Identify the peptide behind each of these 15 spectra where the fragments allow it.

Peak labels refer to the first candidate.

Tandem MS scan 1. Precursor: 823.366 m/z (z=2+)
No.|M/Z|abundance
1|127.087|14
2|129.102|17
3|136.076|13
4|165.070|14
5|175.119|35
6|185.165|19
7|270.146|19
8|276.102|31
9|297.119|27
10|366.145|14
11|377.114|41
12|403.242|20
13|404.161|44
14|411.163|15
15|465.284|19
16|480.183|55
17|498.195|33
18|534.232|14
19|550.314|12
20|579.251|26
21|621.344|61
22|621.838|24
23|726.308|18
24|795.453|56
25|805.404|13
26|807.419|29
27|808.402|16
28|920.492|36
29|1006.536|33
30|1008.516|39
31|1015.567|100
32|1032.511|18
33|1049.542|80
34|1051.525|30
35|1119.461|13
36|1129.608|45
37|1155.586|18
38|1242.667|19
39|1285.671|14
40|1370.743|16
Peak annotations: none made
First choice: no peptide assigned
Measured neutral mass: 1644.717 Da

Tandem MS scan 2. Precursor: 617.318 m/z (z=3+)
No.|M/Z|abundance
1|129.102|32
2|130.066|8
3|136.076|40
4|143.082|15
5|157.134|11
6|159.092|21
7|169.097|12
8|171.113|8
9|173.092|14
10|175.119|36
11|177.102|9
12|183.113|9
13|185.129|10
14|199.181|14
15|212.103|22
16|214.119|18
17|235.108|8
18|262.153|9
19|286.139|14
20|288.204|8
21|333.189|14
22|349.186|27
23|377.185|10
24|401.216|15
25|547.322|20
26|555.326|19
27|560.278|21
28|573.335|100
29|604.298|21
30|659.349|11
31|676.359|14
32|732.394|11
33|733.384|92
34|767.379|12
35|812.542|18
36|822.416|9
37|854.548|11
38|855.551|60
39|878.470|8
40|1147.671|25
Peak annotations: y7 (733.38) | imm. Y (136.08) | y1 (175.12) | a4 (349.19) | y5 (547.32) | b3 (214.12) | b2 (143.08) | internal VAD (286.14) | y3 (333.19) | y6 (676.36) | b4 (377.19) | y2 (262.15)
First choice: AAAYVADVANK(carb)GETIASR
ID confidence: highly likely
Runners-up: n/a
Chemical formula: C78H128N24O28; Matched intensity: 37%; Measured neutral mass: 1848.932 Da

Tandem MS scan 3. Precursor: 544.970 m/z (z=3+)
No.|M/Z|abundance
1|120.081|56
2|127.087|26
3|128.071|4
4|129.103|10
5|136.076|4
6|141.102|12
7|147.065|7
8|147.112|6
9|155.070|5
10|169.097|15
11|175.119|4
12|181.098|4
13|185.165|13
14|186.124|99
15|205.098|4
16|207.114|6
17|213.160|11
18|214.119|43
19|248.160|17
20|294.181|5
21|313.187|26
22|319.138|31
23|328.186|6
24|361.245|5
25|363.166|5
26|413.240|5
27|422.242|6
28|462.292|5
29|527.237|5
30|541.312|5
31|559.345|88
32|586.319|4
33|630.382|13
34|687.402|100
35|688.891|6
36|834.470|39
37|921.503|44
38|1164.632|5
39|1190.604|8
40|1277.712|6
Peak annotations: y7 (687.40) | a2 (186.12) | y5 (559.35) | imm. F (120.08) | y9 (921.50) | b2 (214.12) | y8 (834.47) | b3 (313.19) | y2 (248.16) | internal AP (169.10) | internal VL-CO (185.17) | y6 (630.38) | internal AP-CO (141.10) | internal VL (213.16) | y1-H2O (129.10) | y11-NH3 (1190.60) | y1 (147.11) | internal VLD (328.19) | internal PTIT (413.24) | y3 (361.25) | y4 (462.29) | internal SFGA (363.17) | internal FG (205.10)
First choice: NVVLDK(carb)SFGAPTITK
ID confidence: highly likely
Runners-up: n/a
Chemical formula: C73H121N19O23; Matched intensity: 83%; From protein: Chaperonin GroEL (groEL, P30718); Measured neutral mass: 1631.888 Da

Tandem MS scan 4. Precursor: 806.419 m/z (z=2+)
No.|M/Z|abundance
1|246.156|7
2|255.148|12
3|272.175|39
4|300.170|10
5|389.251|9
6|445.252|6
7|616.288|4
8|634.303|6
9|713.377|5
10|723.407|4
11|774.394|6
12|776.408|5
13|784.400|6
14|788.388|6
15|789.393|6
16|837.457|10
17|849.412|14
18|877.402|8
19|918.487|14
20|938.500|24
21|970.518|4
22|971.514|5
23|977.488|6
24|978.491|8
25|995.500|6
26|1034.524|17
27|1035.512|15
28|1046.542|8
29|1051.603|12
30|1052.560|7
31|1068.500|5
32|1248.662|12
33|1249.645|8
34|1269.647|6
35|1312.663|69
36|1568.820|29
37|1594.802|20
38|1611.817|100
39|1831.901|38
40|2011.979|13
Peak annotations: y11 (1312.66) | a2 (272.18) | y7 (938.50) | y11-CH4SO (1248.66) | b2 (300.17) | y6 (837.46) | y3 (389.25) | y12^2+ (713.38) | y5 (723.41)
First choice: WLGGM(ox)LTNYK(carb)TIR
ID confidence: highly likely
Runners-up: n/a
Chemical formula: C72H114N20O20S; Matched intensity: 31%; From protein: Small ribosomal subunit protein uS2 (rpsB, O82850); Measured neutral mass: 1610.823 Da

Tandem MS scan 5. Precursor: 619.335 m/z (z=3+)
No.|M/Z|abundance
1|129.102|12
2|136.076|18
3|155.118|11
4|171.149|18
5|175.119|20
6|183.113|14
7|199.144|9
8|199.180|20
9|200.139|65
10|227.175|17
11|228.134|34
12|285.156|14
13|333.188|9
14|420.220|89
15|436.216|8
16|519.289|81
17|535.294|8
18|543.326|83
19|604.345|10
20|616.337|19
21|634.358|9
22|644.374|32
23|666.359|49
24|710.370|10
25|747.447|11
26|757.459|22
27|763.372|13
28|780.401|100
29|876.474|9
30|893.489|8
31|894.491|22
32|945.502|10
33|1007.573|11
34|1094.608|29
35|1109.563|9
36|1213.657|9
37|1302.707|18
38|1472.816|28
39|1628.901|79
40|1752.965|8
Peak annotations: y7 (780.40) | y4 (420.22) | y5 (519.29) | internal IN-CO (200.14) | y6 (666.36) | internal IN (228.13) | y1 (175.12) | a2 (171.15) | imm. Y (136.08) | y7-NH3 (763.37) | b6 (747.45) | b8-H2O (945.50) | b2 (199.14) | y10 (1109.56) | b5 (634.36) | y3 (333.19) | y8 (893.49) | internal TK(carb)Y (436.22)
First choice: VVTK(carb)YISEINFVSSAR
ID confidence: highly likely
Runners-up: (carb)-VVTKYISEINFVSSAR [less likely]
The site of the modification is ambiguous.
Chemical formula: C83H134N22O26; Matched intensity: 53%; Measured neutral mass: 1854.983 Da

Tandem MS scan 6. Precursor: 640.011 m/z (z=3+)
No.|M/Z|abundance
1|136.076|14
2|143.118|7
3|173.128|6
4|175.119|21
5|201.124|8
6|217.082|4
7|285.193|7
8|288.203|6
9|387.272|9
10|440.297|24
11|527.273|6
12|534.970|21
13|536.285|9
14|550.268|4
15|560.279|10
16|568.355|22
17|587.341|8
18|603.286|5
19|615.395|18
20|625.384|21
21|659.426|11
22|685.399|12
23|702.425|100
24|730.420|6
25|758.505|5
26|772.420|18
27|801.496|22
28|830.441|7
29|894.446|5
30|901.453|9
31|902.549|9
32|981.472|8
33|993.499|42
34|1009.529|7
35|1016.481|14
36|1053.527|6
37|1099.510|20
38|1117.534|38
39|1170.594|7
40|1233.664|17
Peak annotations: y6 (702.43) | b10 (1117.53) | b4 (440.30) | y7 (801.50) | b5 (568.36) | y1 (175.12) | b6 (625.38) | b10-H2O (1099.51) | y5 (615.40) | b7 (772.42) | b9 (1016.48) | y6-NH3 (685.40) | y3 (387.27) | y8 (902.55) | b8 (901.45) | internal TV (201.12) | b10-CH4SO (1053.53) | internal TV-CO (173.13) | y2 (288.20) | internal DT (217.08) | b10-H2O^2+ (550.27)
First choice: RGLIQGM(ox)EDTVSGK(carb)VIR
ID confidence: highly likely
Runners-up: n/a
Chemical formula: C79H140N26O27S; Matched intensity: 66%; From protein: Elongation factor G 1 (fusA, Q9HWD2); Measured neutral mass: 1917.011 Da

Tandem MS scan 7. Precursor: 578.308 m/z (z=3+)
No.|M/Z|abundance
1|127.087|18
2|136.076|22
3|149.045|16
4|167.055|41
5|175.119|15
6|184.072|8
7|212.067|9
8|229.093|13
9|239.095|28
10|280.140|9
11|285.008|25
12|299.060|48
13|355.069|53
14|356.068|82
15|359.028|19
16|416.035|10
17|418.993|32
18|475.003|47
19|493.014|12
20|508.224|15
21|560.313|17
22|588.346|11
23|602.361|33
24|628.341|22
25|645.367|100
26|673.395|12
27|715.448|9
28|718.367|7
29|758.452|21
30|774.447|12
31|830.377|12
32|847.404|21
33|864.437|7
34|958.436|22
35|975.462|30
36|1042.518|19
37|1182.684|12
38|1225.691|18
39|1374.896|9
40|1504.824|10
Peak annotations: y5 (645.37) | b9 (975.46) | y5-NH3 (628.34) | b9-NH3 (958.44) | b8 (847.40) | y6 (758.45) | y10 (1225.69) | y1 (175.12) | b5 (508.22) | b2 (229.09) | b8-NH3 (830.38) | y4 (588.35) | y13 (1504.82) | b2-NH3 (212.07) | internal AAH (280.14) | b7 (718.37)
First choice: NNAAHPIEQIGEK(carb)LR
ID confidence: highly likely
Runners-up: n/a
Chemical formula: C73H121N25O24; Matched intensity: 36%; From protein: Ketol-acid reductoisomerase (NADP(+)) (ilvC, Q9HVA2); Measured neutral mass: 1731.902 Da

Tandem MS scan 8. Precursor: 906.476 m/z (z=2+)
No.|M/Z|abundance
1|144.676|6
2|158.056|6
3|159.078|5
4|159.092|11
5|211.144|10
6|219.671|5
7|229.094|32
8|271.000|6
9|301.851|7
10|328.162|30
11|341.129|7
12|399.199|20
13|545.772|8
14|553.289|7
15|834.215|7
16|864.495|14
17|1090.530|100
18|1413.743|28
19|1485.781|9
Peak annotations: y11 (1090.53) | b2 (229.09) | b3 (328.16) | y14 (1413.74) | b4 (399.20) | internal PL (211.14) | y11^2+ (545.77) | b1 (158.06) | internal GT (159.08)
First choice: (carb)-NAVAPLIPC(cam)IVSGGSGTR
ID confidence: about even
Runners-up: n/a
Measured neutral mass: 1810.937 Da

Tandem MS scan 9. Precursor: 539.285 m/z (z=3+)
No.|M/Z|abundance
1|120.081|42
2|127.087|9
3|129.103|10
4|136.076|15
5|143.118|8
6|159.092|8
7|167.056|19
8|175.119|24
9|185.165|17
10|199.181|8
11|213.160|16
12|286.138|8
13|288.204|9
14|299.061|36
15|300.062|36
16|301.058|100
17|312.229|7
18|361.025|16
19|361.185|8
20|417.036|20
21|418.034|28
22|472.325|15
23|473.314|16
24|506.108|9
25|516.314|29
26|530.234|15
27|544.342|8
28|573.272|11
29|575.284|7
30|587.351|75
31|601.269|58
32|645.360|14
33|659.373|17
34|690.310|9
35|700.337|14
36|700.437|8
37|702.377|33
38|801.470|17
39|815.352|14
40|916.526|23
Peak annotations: y5 (587.35) | b5 (601.27) | y1 (175.12) | b4 (530.23) | y4 (472.33) | b6 (700.34) | a5 (573.27) | y2 (288.20) | internal AVD (286.14) | y6 (700.44)
First choice: SRD(cam)NAVDTLDALLR
ID confidence: about even
Runners-up: (cam)-SRDNAVDTLDALLR [less likely]
The site of the modification is ambiguous.
Measured neutral mass: 1614.833 Da

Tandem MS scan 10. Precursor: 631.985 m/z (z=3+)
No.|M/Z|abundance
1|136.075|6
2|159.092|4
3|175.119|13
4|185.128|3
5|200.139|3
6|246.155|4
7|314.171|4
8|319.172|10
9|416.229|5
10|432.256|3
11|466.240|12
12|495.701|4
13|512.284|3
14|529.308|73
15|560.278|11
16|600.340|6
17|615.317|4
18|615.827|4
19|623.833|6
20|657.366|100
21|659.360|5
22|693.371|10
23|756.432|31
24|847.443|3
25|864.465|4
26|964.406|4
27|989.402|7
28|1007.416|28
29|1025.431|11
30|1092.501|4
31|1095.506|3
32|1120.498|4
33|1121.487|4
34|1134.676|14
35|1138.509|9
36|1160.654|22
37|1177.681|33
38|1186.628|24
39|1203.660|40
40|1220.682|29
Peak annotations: y7 (657.37) | y5 (529.31) | y8 (756.43) | b10-H2O (1007.42) | y1 (175.12) | b10 (1025.43) | y3 (319.17) | b11 (1138.51) | y6 (600.34) | b11-NH3 (1121.49) | b11-H2O (1120.50) | y4 (432.26) | y5-NH3 (512.28)
First choice: EAK(carb)DHGEGGTLVGAPLSGR
ID confidence: highly likely
Runners-up: n/a
Chemical formula: C78H128N26O29; Matched intensity: 52%; From protein: Orotate phosphoribosyltransferase (pyrE, P50587); Measured neutral mass: 1892.933 Da

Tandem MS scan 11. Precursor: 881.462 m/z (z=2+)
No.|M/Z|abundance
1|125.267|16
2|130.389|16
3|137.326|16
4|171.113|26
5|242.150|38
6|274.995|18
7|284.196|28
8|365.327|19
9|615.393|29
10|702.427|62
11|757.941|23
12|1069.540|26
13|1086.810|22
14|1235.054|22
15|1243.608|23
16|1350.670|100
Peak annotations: y12 (1350.67) | y6 (702.43) | internal IQ (242.15) | y5 (615.39) | b3 (284.20) | b2 (171.11)
First choice: GLIQGM(ox)EDTVSGK(carb)VIR
ID confidence: about even
Runners-up: n/a
Measured neutral mass: 1760.909 Da

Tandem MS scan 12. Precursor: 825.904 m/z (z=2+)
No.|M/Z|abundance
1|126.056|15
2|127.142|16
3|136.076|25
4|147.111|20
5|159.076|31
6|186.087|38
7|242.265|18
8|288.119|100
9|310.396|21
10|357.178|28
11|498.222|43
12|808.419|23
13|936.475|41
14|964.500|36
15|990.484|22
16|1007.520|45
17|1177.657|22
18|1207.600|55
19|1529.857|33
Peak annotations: b3 (288.12) | y8 (1007.52) | b5-NH3 (498.22) | y7 (936.48) | b2 (159.08) | internal ELN (357.18) | y6 (808.42) | y8-NH3 (990.48) | y1 (147.11)
First choice: TGELNEAQFDEK(carb)VK
ID confidence: less likely
Runners-up: n/a
Measured neutral mass: 1649.793 Da

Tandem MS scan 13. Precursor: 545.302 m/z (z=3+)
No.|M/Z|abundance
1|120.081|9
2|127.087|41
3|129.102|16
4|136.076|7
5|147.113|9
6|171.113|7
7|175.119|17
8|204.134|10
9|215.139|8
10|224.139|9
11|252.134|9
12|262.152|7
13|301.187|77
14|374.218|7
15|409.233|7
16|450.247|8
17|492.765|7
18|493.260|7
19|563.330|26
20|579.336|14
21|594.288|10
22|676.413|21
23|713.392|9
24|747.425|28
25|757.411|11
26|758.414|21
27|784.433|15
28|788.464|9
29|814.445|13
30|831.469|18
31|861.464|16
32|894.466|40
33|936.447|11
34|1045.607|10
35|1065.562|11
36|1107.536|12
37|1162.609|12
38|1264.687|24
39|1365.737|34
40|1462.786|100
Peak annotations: y14 (1462.79) | y3 (301.19) | y8 (894.47) | y13 (1365.74) | y12 (1264.69) | y1-H2O (129.10) | b10 (1107.54) | y7 (757.41) | y2 (204.13) | b2-NH3 (252.13) | y1 (147.11) | internal TL (215.14)
First choice: K(carb)PTGTLVHDDLLPGK
ID confidence: highly likely
Runners-up: (carb)-KPTGTLVHDDLLPGK [less likely]
The site of the modification is ambiguous.
Chemical formula: C72H120N20O23; Matched intensity: 48%; From protein: Ferredoxin--NADP reductase (fpr, Q9HYK7); Measured neutral mass: 1632.884 Da

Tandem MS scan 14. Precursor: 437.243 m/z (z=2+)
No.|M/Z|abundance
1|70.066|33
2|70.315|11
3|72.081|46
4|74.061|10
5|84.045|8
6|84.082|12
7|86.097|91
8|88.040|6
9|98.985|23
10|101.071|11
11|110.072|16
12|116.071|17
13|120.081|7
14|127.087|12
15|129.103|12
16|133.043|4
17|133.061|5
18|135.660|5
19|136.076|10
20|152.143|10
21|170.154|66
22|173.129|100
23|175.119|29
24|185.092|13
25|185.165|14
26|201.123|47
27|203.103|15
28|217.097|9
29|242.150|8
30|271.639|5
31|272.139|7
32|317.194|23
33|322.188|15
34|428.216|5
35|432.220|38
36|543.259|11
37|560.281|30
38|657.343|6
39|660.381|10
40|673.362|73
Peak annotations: a2 (173.13) | imm. L/I (86.10) | y6 (673.36) | b2 (201.12) | imm. V (72.08) | y4 (432.22) | y5 (560.28) | y1 (175.12) | y3 (317.19) | imm. Q (101.07) | a1 (74.06) | imm. Q-NH3 (84.05) | internal LQ (242.15) | internal LQN(deam)A (428.22)
First choice: TVLQN(deam)AAR
ID confidence: almost certain
Runners-up: n/a
Chemical formula: C36H64N12O13; Matched intensity: 59%; From protein: UDP-N-acetylglucosamine 1-carboxyvinyltransferase (murA, Q9HVW7); Measured neutral mass: 872.471 Da

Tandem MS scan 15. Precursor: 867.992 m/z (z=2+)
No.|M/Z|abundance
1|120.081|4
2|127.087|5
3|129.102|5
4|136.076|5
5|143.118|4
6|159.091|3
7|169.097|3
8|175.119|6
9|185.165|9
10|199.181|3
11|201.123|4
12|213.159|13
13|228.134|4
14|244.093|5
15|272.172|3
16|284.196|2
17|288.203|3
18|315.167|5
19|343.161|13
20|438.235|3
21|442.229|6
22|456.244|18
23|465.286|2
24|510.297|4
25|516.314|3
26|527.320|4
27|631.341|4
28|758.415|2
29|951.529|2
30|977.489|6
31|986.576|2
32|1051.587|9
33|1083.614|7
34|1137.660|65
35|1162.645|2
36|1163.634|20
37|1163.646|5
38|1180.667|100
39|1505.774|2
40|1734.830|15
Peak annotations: y10 (1180.67) | b5 (456.24) | b2 (213.16) | internal VAGD (343.16) | a2 (185.17) | y9 (1083.61) | y1 (175.12) | y10-NH3 (1163.65) | internal AGD (244.09) | y5 (631.34) | internal VAG (228.13) | b5-H2O (438.24) | y2 (288.20) | internal PA (169.10) | y4 (516.31) | b3 (284.20)
First choice: IVAGDVPPALK(carb)DVELR
ID confidence: highly likely
Runners-up: n/a
Chemical formula: C77H131N21O24; Matched intensity: 52%; From protein: AAA+ ATPase ClpV1 (clpV1, Q9I742); Measured neutral mass: 1733.969 Da

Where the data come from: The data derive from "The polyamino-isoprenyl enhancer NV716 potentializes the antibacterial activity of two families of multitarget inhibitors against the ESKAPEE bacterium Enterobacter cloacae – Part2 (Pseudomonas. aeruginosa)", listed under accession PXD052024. The sample originates from Pseudomonas aeruginosa BWHPSA046. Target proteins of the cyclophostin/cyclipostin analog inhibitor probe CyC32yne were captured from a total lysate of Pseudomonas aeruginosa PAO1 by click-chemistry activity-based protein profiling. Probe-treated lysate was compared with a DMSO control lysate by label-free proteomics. Proteolytic enzyme: trypsin. Which instrument? Q Exactive Plus. Where isotope peaks gave a fragment's charge, it was converted to its singly charged m/z.